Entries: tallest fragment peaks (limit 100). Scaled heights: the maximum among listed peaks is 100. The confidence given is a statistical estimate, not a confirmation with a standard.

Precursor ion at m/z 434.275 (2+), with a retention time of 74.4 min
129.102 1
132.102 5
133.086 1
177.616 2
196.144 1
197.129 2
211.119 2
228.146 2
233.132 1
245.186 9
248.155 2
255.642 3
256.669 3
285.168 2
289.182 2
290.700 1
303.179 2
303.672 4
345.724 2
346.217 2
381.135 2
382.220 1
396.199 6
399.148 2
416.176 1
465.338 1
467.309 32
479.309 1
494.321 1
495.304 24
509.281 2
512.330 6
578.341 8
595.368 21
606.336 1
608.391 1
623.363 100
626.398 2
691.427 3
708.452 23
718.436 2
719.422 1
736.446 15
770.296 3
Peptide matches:
* ARGPIQIL (0.99)
Modifications: none
Formula: C39H70N12O10
Calculated monoisotopic mass: 866.5338 Da
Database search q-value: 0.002
From protein: DNA-directed RNA polymerase II subunit RPB2 (POLR2B, P30876)
Position in protein: 1063-1070
Annotated peaks: 132.102 -> y1; 211.119 -> b2-NH3; 228.146 -> b2; 245.186 -> y2; 248.155 -> b5 2+; 285.168 -> b3; 303.179 -> b6-H2O 2+; 303.672 -> b6-NH3 2+; 382.220 -> b4; 467.309 -> a5; 495.304 -> b5; 595.368 -> a6; 606.336 -> b6-NH3; 623.363 -> b6; 708.452 -> a7; 718.436 -> b7-H2O; 719.422 -> b7-NH3; 736.446 -> b7

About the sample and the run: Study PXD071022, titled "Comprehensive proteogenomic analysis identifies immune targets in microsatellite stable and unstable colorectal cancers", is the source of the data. This one is from Homo sapiens. Sample conditions: material: primary tumor tissue (rectum); clinical group: rectum adenocarcinoma; extract: HLA class I peptides (W6/32 immunoprecipitation). No digest: the peptides were measured without adding a protease. Instrument | Orbitrap Ascend.